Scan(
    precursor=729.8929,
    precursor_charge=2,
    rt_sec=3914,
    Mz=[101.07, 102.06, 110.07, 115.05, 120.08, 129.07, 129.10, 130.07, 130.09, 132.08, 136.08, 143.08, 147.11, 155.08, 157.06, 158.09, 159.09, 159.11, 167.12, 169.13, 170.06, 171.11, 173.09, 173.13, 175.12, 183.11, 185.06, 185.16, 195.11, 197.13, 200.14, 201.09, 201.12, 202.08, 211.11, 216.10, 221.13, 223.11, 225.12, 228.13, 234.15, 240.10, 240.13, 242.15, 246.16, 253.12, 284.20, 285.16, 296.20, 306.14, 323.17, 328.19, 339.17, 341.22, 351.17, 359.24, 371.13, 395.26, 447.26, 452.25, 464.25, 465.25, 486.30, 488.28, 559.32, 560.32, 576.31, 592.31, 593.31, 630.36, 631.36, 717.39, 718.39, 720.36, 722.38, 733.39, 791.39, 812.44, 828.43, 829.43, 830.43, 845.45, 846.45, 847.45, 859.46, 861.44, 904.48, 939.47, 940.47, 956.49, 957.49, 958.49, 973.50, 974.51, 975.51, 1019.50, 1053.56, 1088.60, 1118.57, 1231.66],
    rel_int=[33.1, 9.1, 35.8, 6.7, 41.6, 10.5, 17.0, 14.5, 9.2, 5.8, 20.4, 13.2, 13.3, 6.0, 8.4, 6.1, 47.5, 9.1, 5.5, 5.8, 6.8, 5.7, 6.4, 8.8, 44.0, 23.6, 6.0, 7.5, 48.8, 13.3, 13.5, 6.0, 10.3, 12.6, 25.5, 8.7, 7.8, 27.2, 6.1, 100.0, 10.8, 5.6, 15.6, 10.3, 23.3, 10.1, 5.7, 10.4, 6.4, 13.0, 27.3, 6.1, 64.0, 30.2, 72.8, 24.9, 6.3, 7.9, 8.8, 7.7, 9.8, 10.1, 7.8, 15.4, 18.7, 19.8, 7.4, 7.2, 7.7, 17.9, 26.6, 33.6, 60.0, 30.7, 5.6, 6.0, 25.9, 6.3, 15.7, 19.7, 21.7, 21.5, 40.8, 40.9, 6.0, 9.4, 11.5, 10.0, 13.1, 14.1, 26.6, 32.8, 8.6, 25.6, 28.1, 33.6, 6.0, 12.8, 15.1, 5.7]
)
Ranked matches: {"LNLVDLAGSENVSK": "confident"}
PTMs: none
Theoretical neutral mass: 1457.7726 Da
Error: -0.9 ppm
Intensity explained: 20%
Bonds covered: 10 of 13
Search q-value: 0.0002
Source protein: Kinesin-like protein Klp61F (Klp61F, P46863)
Protein's organism: Drosophila melanogaster
Neutral mass: 1457.771 Da
Fragment matches: 102.06 E immonium, 129.10 y1-H2O, 130.09 y1-NH3, 147.11 y1, 200.14 a2, 211.11 b2-NH3, 228.13 b2, 234.15 y2, 341.22 b3, 447.26 y4, 576.31 y5, 720.36 y7, 791.39 y8, 904.48 y9, 1019.50 y10, 1118.57 y11, 1231.66 y12

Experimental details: The sample was obtained from Drosophila melanogaster. The proteins underwent trypsin digestion. Instrument = Q Exactive; fragmentation = HCD.